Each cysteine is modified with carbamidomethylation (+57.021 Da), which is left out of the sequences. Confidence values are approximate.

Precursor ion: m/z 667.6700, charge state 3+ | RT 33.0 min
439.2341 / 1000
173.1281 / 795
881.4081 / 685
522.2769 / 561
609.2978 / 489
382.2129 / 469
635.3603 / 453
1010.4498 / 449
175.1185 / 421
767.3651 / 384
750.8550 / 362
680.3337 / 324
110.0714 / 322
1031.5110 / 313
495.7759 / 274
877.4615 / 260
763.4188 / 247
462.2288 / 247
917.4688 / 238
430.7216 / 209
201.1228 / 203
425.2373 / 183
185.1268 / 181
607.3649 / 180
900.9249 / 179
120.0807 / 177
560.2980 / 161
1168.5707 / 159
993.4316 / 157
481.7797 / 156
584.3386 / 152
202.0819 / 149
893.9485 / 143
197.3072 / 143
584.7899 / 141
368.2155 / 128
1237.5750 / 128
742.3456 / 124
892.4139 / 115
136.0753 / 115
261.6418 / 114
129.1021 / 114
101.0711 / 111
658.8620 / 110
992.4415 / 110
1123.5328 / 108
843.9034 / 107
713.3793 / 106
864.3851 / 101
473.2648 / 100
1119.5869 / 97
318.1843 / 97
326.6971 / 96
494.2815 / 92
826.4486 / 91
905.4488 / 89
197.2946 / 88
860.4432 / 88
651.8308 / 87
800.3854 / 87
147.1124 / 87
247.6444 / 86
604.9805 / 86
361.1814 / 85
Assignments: 175.1185 y(1), 361.1814 y(3), 462.2288 y(4), 609.2978 y(5), 680.3337 y(6), 767.3651 y(7), 881.4081 y(8), 1010.4498 y(9), 1123.5328 y(10), 1237.5750 y(11), 522.2769 b(4), 261.6418 b(4)++, 635.3603 b(5), 318.1843 b(5)++, 763.4188 b(6), 382.2129 b(6)++, 877.4615 b(7), 439.2341 b(7)++, 495.7759 b(8)++, 1119.5869 b(9), 560.2980 b(9)++, 864.3851 y(8)-NH3, 992.4415 y(9)-H2O, 993.4316 y(9)-NH3, 120.0807 b(2)-NH3++, 430.7216 b(7)-NH3++, 651.8308 b(11)-H2O++, 494.2815 a(4), 607.3649 a(5), 202.0819 internal NS, 101.0711 imm Q, 110.0714 imm H
Peptide: VREHLQNLENSAFTADR at M+1 (confidence 90%)
Taxon: Homo sapiens

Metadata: The sample under study is from Homo sapiens. Sample details: strain: HEK293; material: cells; extract: total proteome; method: SILAC labelling; fraction: 04. The digesting enzyme was trypsin. The spectra were recorded with HCD fragmentation.